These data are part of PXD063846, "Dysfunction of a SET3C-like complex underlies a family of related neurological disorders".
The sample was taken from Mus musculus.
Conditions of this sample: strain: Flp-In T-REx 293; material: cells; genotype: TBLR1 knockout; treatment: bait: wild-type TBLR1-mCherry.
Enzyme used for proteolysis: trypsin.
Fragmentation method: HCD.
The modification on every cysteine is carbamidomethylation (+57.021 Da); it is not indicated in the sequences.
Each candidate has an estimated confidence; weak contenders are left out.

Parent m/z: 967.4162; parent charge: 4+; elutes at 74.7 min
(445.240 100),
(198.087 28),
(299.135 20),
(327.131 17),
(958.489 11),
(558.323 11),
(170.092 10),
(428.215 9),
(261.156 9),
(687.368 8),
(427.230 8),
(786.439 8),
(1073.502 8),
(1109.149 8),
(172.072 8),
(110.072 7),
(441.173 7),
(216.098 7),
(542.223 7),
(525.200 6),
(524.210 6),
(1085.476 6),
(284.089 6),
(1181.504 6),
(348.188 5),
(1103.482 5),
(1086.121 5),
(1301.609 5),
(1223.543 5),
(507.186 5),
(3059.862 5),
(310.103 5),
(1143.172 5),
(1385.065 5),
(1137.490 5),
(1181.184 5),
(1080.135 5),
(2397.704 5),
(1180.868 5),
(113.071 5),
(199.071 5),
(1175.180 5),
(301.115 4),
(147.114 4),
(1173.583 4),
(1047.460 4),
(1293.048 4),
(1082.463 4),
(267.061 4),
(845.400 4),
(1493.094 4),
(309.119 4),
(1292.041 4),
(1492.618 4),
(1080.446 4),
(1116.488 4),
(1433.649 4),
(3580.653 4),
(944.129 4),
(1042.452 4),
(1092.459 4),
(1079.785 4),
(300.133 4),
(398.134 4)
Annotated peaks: imm. H = 110.07, a1 = 113.07, y1 = 147.11, a2 = 170.09, internal NG = 172.07, b2 = 198.09, internal NT = 216.10, y2 = 261.16, a3 = 299.14, internal ANN = 300.13, internal GEN = 301.12, b3-H2O = 309.12, b3-NH3 = 310.10, b3 = 327.13, y3 = 348.19, y4-H2O = 427.23, y4-NH3 = 428.22, b4 = 441.17, y4 = 445.24, b5-H2O = 524.21, b5-NH3 = 525.20, b5 = 542.22, y5 = 558.32, y6 = 687.37, y7 = 786.44, y9 = 958.49, y29^3 = 1047.46, y10 = 1073.50, y30^3 = 1085.48, y31^3 = 1109.15, y20^2 = 1116.49, y33^3 = 1180.87, y22^2 = 1223.54, y12 = 1301.61
Possible sequences: {"[Delta:H(2)C(2)]-NGENTANGEENGAHTIANNHTDMM[Oxidation]EVDGDVEIPSNK": "about even", "[Delta:H(2)C(2)]-NGENTANGEENGAHTIANNHTDM[Oxidation]MEVDGDVEIPSNK": "about even"}
The site of the modification is ambiguous.
Species: Mus musculus